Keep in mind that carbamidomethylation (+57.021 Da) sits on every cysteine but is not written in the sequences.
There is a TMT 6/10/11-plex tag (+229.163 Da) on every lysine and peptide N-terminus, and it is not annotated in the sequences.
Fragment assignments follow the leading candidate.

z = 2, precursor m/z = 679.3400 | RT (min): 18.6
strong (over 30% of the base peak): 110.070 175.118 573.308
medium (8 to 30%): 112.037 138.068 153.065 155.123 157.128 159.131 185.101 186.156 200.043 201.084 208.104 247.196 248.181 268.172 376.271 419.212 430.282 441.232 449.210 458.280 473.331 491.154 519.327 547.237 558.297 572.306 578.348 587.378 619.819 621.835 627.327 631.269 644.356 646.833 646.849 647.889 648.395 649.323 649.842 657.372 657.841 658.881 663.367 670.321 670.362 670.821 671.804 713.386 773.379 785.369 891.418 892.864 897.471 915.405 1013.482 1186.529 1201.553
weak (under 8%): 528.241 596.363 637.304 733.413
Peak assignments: {"175.118": "y1", "785.369": "y6", "1013.482": "y8", "458.280": "b2", "573.308": "b3", "773.379": "b5", "915.405": "b6-18", "430.282": "a2", "670.821": "precursor-17^2", "110.070": "Imm-H"}
Call: DLDAECLHR, 0.98
Elemental formula: C53[13C]4H93N16[15N]O19S; Mass error: -0.3 ppm; Bond coverage: 5 of 8; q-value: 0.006; Measured neutral mass: 1356.665 Da; Stretches of unproven order: A4-E5, C6-H8

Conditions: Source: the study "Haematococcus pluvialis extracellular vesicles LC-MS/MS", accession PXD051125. Sample conditions: organism: Haematococcus pluvialis; material: extracellular vesicles from culture medium; treatment: high light (350 µmol/m2/s) and sodium acetate (45 mM) stress; extract: exosome protein extraction kit, tryptic peptides; method: TMT labelling, HPLC fractionation, LC-MS/MS. Peptides were produced with trypsin as the protease.